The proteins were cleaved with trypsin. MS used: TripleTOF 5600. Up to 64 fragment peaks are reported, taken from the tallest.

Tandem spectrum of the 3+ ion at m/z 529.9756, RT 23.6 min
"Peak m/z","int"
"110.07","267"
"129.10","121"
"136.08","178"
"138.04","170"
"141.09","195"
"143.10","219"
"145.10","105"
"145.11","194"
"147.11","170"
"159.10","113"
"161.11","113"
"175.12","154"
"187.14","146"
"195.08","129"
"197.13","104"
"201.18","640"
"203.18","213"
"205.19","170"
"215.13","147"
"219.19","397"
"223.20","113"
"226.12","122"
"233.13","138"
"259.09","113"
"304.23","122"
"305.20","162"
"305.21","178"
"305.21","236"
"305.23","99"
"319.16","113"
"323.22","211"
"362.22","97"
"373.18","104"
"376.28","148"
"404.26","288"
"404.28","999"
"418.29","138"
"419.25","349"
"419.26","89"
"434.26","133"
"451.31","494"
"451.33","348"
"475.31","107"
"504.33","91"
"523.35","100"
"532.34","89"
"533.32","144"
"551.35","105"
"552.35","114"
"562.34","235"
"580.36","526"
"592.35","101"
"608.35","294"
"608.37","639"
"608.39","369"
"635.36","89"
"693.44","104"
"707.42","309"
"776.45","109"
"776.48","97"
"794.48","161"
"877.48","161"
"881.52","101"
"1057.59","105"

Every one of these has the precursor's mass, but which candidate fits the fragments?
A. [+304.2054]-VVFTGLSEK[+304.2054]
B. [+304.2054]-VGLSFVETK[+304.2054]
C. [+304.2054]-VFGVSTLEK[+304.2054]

C fits best. Matched b and y ions per candidate: 4 for A, 2 for B and 8 for C.

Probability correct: 99%
Marked peaks: 451.31 is y(1); 580.36 is y(2); 693.44 is y(3); 881.52 is y(5); 404.28 is b(1); 551.35 is b(2); 608.37 is b(3); 794.48 is b(5); 776.48 is y(4)-H2O; 776.45 is b(5)-H2O; 376.28 is a(1); 523.35 is a(2); 305.21 is cleaved tag